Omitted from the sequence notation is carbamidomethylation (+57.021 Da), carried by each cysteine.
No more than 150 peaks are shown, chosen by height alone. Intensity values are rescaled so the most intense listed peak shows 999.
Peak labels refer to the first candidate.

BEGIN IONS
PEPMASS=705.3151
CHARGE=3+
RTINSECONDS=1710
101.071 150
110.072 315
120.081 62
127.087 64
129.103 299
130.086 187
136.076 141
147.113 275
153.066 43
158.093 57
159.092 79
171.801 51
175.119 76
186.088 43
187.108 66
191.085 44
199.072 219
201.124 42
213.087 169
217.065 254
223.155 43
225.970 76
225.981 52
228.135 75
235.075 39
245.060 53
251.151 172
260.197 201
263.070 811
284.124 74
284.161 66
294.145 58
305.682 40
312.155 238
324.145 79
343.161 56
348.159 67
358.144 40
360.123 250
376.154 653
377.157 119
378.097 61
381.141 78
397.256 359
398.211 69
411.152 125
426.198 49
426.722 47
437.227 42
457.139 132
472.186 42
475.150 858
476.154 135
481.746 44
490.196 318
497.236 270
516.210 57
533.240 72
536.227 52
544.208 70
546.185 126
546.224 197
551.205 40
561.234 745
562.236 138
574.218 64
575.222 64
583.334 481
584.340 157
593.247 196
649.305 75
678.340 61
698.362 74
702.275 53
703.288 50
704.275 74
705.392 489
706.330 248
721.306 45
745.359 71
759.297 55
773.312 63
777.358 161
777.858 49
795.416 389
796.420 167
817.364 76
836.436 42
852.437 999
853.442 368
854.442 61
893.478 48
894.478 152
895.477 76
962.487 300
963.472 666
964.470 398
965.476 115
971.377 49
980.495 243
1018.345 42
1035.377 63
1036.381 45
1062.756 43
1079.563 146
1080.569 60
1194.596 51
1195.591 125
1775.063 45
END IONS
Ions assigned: 147.113 y1, 260.197 y2, 397.256 y3, 583.334 y4, 698.362 y5, 795.416 y6, 398.211 y6^2, 852.437 y7, 426.722 y7^2, 980.495 y8, 1079.563 y9, 1194.596 y10, 777.358 y13^2, 263.070 b2, 376.154 b3, 490.196 b4, 561.234 b5, 773.312 b7, 1035.377 b9, 129.103 y1-H2O, 130.086 y1-NH3, 962.487 y8-H2O, 963.472 y8-NH3, 481.746 y8-H2O^2, 745.359 y13-CH4SO^2, 199.072 b2-CH4SO, 245.060 b2-H2O, 312.155 b3-CH4SO, 358.144 b3-H2O, 426.198 b4-CH4SO, 472.186 b4-H2O, 497.236 b5-CH4SO, 544.208 b5-NH3, 971.377 b9-CH4SO, 1018.345 b9-NH3, 235.075 a2, 348.159 a3, 533.240 a5, 158.093 int. NA-CO, 186.088 int. NA, 213.087 int. PD, 223.155 int. HL-CO, 228.135 int. IN, 251.151 int. HL, 284.124 int. APD, 324.145 int. WH, 343.161 int. DIN, 360.123 int. PDM(ox), 378.097 int. DM(ox)D, 437.227 int. WHL, 475.150 int. PDM(ox)D, 536.227 int. PDWH, 574.218 int. PDM(ox)DV, 649.305 int. PDWHL, 702.275 int. PDM(ox)DVQ, 101.071 immonium Q, 110.072 immonium H, 159.092 immonium W, 377.157 b3 13C, 476.154 int. PDM(ox)D 13C, 562.236 b5 13C, 584.340 y4 13C, 777.858 y13^2 13C, 796.420 y6 13C, 853.442 y7 13C, 854.442 y7 13C2, 964.470 y8-NH3 13C, 965.476 y8-NH3 13C2, 1036.381 b9 13C, 1080.569 y9 13C
Peptide candidates:
1) M(ox)DINAPDM(ox)DVQGPDWHLK [0.99]
Molecular formula: C90H136N24O31S2; Calculated mass: 2112.9245 Da; Share of listed intensity explained: 78%; Cleavages seen: 15 of 17; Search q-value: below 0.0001; Protein: AHNAK nucleoprotein (Ahnak, E9Q616); Neutral mass: 2112.923 Da; Order not shown by the fragments: M1-D2, P6-D7

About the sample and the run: Sample: Mus musculus. Sample details: strain: NIH3T3; material: cell lysate; extract: biotinylated 20(S)-hydroxycholesterol probe pulldown. Digestion enzyme: trypsin. Dissociation method: HCD.